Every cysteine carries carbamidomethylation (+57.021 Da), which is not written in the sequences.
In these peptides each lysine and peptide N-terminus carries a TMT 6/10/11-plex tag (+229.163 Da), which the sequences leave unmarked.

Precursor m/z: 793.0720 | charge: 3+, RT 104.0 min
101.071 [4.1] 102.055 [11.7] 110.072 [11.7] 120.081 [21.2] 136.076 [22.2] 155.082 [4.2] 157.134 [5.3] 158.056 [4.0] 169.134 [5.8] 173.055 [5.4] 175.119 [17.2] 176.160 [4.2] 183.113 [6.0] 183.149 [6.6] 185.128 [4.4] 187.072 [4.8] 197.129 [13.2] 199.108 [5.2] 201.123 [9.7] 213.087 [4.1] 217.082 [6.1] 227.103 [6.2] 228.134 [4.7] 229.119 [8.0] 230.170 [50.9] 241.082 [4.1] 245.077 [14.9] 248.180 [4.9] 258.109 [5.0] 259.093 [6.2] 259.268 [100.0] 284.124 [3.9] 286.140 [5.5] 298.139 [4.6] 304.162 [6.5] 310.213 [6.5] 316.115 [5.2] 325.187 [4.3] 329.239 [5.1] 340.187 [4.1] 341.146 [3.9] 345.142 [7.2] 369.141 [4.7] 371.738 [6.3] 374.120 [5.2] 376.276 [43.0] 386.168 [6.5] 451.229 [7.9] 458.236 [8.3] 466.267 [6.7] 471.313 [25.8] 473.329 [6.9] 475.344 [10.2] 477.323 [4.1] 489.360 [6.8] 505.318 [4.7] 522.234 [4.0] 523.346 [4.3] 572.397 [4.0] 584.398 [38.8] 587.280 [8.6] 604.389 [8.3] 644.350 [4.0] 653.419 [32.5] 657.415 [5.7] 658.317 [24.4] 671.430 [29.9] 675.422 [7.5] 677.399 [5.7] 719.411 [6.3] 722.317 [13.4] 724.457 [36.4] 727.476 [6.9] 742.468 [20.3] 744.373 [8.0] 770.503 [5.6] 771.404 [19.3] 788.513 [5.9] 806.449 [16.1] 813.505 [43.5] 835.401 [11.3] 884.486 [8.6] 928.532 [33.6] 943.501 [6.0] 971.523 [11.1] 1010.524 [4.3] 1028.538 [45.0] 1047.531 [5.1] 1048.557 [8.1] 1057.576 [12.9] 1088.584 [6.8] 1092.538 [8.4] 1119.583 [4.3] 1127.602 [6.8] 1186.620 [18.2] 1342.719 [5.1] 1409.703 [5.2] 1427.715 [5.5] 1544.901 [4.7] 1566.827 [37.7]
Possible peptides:
1. VAAISAADEEVGSLIAEAM(ox)ER, 99%
Formula: C97[13C]4H170N25[15N]O37S; Theoretical neutral mass: 2376.2045 Da; Measured neutral mass: 2376.194 Da; Termini: one end was not made by the enzyme; Order not shown by the fragments: S13-L14, A16-E17, A18-M19
Interpreted peaks:
ion	m/z
y1+ +R	175.119
y2+ +E	304.162
y4+ +AM(ox)	522.234
y6+ +AE	722.317
y7+ +I	835.401
y10+ +GSL	1092.538
b1+ +V	329.239
b3+ +AA	471.313
b4+ +I	584.398
b5+ +S	671.430
b6+ +A	742.468
b7+ +A	813.505
b8+ +D	928.532
b9+ +E	1057.576
b10+ +E	1186.620
b12+ +VG	1342.719
y4-CH4SO+	458.236
y5-CH4SO+	587.280
y6-CH4SO+	658.317
y7-CH4SO+	771.404
y8-CH4SO+	884.486
y9-CH4SO+	971.523
y10-CH4SO+	1028.538
y11-CH4SO+	1127.602
b5-H2O+	653.419
b6-H2O+	724.457
int(AAD)	258.109
int(EVG)	286.140
int(ADE)	316.115
int(SAAD)	345.142
int(DEE)	374.120
immonium E	102.055
whole tag	230.170

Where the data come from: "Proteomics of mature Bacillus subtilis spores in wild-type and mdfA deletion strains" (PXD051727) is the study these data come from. Organism(s): Bacillus subtilis PY79. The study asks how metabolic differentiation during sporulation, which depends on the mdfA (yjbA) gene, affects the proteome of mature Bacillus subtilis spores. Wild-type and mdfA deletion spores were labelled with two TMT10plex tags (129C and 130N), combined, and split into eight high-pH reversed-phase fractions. Recorded for this sample: strain: PY79; material: mature spores; extract: high pH reversed-phase peptide fraction; fraction: 2. Proteins were proteolysed with trypsin. Recorded on Orbitrap Fusion.